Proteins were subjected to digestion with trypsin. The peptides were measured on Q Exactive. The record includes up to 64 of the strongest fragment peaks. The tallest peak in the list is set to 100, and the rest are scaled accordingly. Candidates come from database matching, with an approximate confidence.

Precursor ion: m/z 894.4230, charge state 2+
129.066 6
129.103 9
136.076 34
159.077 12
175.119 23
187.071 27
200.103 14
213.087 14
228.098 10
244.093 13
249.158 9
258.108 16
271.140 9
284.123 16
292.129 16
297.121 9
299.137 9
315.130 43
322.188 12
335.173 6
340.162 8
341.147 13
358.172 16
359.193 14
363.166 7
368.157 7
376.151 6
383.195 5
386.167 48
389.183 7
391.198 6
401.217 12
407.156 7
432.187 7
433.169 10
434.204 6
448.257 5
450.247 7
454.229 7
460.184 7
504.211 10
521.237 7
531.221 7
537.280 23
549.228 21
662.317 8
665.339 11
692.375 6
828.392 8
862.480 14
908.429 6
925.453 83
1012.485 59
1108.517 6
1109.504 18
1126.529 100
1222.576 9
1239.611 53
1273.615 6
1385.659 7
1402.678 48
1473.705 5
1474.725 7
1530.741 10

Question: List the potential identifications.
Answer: DAAGAYLNSPYQSQFR, 99%

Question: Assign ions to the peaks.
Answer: 129.066: AG internal, 136.076: Imm-Y, 159.077: a2, 175.119: y1, 187.071: b2, 200.103: AAG internal, 258.108: b3, 271.140: AAGA internal, 292.129: YQ internal, 297.121: b4-H2O, 299.137: NSP internal, 315.130: b4, 322.188: y2, 358.172: a5, 363.166: SQF internal, 368.157: b5-H2O, 386.167: b5, 389.183: PYQ internal, 391.198: YLN internal, 450.247: y3, 521.237: a6, 531.221: b6-H2O, 537.280: y4, 549.228: b6, 662.317: b7, 665.339: y5, 908.429: y7-NH3, 925.453: y7, 1012.485: y8, 1108.517: y9-H2O, 1109.504: y9-NH3, 1126.529: y9, 1222.576: y10-NH3, 1239.611: y10, 1385.659: y11-NH3, 1402.678: y11, 1473.705: y12, 1530.741: y13

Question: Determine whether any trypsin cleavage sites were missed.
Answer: Missed cleavages: none.

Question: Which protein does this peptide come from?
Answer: Uncharacterized protein (MXAN_4024, Q1D570), residues 284 to 299.

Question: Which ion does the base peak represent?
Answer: The peak at m/z 1126.529 is the ion y9, which here means the last 9 residues (NSPYQSQFR), charge 1+.